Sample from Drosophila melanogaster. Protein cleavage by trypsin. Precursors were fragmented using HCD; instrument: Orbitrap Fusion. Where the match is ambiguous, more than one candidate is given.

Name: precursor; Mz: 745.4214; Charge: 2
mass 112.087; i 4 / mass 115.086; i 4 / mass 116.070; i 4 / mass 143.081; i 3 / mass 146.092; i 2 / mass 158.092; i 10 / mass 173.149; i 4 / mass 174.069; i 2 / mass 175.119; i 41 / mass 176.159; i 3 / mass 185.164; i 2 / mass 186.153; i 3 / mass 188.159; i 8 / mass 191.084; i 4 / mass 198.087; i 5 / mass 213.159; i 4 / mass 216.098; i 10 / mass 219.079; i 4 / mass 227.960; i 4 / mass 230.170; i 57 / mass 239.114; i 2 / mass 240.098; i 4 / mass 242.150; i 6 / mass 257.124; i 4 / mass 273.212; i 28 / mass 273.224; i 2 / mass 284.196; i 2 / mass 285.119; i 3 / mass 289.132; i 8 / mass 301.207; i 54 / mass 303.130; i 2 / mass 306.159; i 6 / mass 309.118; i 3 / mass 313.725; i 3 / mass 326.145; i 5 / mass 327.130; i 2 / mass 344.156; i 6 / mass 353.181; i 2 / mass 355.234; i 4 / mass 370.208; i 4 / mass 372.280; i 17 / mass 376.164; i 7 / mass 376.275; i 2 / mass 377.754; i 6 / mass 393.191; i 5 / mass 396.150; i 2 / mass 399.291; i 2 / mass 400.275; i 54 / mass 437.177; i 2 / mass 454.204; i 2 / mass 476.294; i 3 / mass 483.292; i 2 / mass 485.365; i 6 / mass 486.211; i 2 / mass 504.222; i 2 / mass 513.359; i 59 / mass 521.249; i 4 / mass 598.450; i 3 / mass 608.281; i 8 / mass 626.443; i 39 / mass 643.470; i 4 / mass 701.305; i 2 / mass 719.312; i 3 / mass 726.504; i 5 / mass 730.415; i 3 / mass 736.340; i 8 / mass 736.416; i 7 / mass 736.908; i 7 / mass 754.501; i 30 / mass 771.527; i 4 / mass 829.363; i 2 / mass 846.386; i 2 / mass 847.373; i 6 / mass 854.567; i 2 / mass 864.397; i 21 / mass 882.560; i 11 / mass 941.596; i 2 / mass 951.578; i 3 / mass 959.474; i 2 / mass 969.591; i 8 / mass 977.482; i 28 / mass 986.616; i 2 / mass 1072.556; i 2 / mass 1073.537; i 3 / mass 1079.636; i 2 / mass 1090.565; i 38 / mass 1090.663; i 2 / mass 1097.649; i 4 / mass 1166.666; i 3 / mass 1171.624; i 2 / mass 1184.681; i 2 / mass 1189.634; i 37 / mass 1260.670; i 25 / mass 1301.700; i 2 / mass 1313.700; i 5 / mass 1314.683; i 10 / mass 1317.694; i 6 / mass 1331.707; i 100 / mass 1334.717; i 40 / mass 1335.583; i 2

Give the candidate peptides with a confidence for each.
(+229.16)-AVLLQQSQSMR (99%)

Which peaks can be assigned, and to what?
112.087: imm. R-NH3
158.092: y1-NH3
175.119: y1
185.164: int(VL-CO)
191.084: int(SM-CO)
198.087: int(QS-H2O)
213.159: int(VL)
216.098: int(QS)
219.079: int(SM)
230.170: cleaved tag
242.150: int(LQ)
257.124: int(QQ)
273.212: a1
285.119: int(SQS-H2O)
289.132: y2-NH3
301.207: b1
303.130: int(SQS)
306.159: y2
326.145: int(QQS-H2O)
344.156: int(QQS)
355.234: int(LLQ)
370.208: int(LQQ)
372.280: a2
376.164: y3-NH3
393.191: y3
400.275: b2
483.292: int(LLQQ)
485.365: a3
504.222: y4-NH3
513.359: b3
521.249: y4
598.450: a4
608.281: y5
626.443: b4
719.312: y6-NH3
726.504: a5
736.340: y6
736.416: prec-H2O 2+
736.908: prec-NH3 2+
754.501: b5
846.386: y7-H2O
847.373: y7-NH3
854.567: a6
864.397: y7
882.560: b6
941.596: a7
951.578: b7-H2O
959.474: y8-H2O
969.591: b7
977.482: y8
1072.556: y9-H2O
1073.537: y9-NH3
1079.636: b8-H2O
1090.565: y9
1097.649: b8
1166.666: b9-H2O
1171.624: y10-H2O
1184.681: b9
1189.634: y10

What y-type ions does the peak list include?
y1, y2, y3, y4, y5, y6, y7, y8, y9 and y10.